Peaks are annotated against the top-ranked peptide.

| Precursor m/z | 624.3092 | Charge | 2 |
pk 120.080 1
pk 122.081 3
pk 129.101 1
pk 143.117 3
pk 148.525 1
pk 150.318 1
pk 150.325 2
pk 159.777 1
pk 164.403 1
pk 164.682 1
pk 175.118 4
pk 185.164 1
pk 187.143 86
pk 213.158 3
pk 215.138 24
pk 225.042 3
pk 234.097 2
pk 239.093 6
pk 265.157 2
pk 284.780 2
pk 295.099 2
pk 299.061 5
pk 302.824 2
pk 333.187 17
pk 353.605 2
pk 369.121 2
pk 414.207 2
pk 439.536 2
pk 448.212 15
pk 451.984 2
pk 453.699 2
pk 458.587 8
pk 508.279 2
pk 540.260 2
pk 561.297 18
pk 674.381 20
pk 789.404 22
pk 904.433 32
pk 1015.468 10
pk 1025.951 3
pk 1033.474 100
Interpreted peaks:
1033.474,y9
187.143,a2
904.433,y8
215.138,b2
789.404,y7
674.381,y6
561.297,y5
333.187,y3
448.212,y4
1015.468,y9-H2O
175.118,y1
Proposed peptide: TLEDDIIDSAR
Chance of being right: 0.99
Modifications: none; Monoisotopic mass: 1246.6041 Da; Intensity explained: 83%; Bonds covered: 8 of 10; Order not fixed by the main ion series: T1-L2, S9-A10

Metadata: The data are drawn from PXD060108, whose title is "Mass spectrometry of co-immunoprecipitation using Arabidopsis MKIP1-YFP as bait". The biological source of the sample is Arabidopsis thaliana. Proteolysis was carried out with trypsin. Measured on Q Exactive. Processing: isotope clusters collapsed and converted to charge 1; other peaks left as measured.